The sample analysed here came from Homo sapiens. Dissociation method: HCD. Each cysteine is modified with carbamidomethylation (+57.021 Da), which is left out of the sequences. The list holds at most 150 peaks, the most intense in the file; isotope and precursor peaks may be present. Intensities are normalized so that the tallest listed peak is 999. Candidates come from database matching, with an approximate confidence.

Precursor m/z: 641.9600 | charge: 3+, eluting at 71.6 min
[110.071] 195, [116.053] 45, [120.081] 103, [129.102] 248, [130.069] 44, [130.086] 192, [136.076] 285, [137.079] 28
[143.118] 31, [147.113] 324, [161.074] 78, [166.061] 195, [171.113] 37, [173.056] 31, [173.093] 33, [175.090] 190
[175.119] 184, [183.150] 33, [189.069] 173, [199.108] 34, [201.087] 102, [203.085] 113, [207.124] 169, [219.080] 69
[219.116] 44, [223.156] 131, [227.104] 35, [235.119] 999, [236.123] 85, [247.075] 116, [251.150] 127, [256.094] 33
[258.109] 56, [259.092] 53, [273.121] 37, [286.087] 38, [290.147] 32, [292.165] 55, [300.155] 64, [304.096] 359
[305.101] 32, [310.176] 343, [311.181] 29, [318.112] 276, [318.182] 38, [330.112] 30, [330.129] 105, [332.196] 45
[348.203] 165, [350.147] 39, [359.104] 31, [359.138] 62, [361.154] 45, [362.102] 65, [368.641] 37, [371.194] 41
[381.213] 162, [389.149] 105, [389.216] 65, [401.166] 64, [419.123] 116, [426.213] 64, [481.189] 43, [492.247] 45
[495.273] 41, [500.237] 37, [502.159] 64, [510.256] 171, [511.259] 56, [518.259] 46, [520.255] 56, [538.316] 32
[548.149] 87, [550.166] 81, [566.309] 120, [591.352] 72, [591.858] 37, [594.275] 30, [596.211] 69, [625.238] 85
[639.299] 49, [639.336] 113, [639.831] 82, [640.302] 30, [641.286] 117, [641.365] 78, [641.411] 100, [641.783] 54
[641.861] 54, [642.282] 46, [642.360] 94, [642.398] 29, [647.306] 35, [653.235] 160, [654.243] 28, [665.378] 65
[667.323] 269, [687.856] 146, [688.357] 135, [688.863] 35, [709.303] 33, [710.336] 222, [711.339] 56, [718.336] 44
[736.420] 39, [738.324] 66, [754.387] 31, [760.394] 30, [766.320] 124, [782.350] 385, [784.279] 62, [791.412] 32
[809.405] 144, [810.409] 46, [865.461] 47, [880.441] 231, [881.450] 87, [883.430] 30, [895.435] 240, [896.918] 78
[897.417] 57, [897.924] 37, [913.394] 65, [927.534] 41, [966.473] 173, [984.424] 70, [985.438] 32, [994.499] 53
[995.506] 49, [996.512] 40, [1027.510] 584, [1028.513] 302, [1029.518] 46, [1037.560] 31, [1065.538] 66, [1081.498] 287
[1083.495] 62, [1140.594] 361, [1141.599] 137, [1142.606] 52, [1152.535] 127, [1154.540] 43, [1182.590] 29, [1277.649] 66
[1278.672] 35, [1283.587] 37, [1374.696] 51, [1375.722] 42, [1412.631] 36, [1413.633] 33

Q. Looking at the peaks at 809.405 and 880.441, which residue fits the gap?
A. That is a gap of 71.036, so it matches alanine (A) (residue mass 71.037).

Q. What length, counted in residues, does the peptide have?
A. It contains 17 residues.

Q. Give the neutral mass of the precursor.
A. With 1.00728 as the proton mass, (m/z − 1.00728) × 3 = 1922.858 Da.

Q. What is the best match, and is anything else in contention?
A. MGDMDPHIFAVAEEAYK - 99%

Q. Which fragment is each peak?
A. y1 147.113; y2 310.176; y3 381.213; y4 510.256; y5 639.299; y6 710.336; y7 809.405; y8 880.441; y9 1027.510; y10 1140.594; y11 1277.649; y11++ 639.336; y12 1374.696; y12++ 687.856; y16++ 896.918; b2 189.069; b3 304.096; b5 550.166; b7 784.279; y1-H2O 129.102; y1-NH3 130.086; y2-H2O 292.165; y4-H2O 492.247; b3-H2O 286.087; a2 161.074; int VAE 300.155; int FAV 318.182; int AEE 330.129; int IFA 332.196; int PHI 348.203; int DPH 350.147; int DMD 362.102; int AVAE 371.194; int FAVA 389.216; int AEEA 401.166; int GDMD 419.123; int MDPH 481.189; int PHIF 495.273; int PHIFA 566.309; int PHIFAV 665.378; imm H 110.071; imm F 120.081; imm Y 136.076; imm Y isotope 137.079; b3 isotope 305.101; y2 isotope 311.181; y4 isotope 511.259; y5 isotope 640.302; y12++ isotope 688.357; y12++ 2nd isotope 688.863; y6 isotope 711.339; y7 isotope 810.409; y8 isotope 881.450; y16++ isotope 897.417; y16++ 2nd isotope 897.924; y9 isotope 1028.513; y9 2nd isotope 1029.518; y10 isotope 1141.599; y10 2nd isotope 1142.606

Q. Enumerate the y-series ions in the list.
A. y1, y2, y3, y4, y5, y6, y7, y8, y9, y10, y11, y12 and y16.

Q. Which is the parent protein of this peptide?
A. Unconventional myosin-Va (MYO5A, Q9Y4I1), residues 132 to 148 (not unique: other genes encoding it, 2).

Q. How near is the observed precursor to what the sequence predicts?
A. m/z (calc) = 641.9587; error = +2.0 ppm.